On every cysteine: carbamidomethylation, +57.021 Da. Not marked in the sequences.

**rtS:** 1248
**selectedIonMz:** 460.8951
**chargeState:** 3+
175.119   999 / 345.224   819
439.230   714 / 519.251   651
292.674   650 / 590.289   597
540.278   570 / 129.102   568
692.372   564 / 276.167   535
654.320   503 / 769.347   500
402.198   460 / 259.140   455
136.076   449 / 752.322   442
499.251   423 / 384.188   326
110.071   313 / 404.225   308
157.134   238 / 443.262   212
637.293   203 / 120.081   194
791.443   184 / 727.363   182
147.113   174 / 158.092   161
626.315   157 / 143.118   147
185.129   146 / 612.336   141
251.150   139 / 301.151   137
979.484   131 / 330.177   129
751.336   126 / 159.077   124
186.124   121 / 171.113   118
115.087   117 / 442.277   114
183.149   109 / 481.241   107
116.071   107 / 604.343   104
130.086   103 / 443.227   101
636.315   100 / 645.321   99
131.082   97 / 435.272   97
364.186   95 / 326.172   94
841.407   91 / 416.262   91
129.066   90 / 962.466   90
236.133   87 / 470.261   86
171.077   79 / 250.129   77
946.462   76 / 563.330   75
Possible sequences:
1. TGKDPLDNTYTR, probability 99%
Modified residues: none
Molecular formula: C58H93N17O22
Calculated mass: 1379.6681 Da
Share of listed intensity explained: 52%
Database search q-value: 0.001
Residues whose order the peaks leave open: T1-G2, K3-D4
Labelled peaks: a2 = 131.08, Y immonium = 136.08, y1-17 = 158.09, b2 = 159.08, y1 = 175.12, int. GK = 186.12, b5^2 = 250.13, y2-17 = 259.14, y2 = 276.17, int. GKD = 301.15, int. DPL = 326.17, b7^2 = 364.19, b4-18 = 384.19, b4 = 402.20, y3 = 439.23, b5-18 = 481.24, b5 = 499.25, y4 = 540.28, b6 = 612.34, y5-18 = 636.32, y5-17 = 637.29, y5 = 654.32, b7 = 727.36, y6-18 = 751.34, y6-17 = 752.32, y6 = 769.35, b8 = 841.41, y8-17 = 962.47, y8 = 979.48

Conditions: Enzymatic digestion was performed using trypsin. Instrument and fragmentation method: Orbitrap Exploris 480, HCD.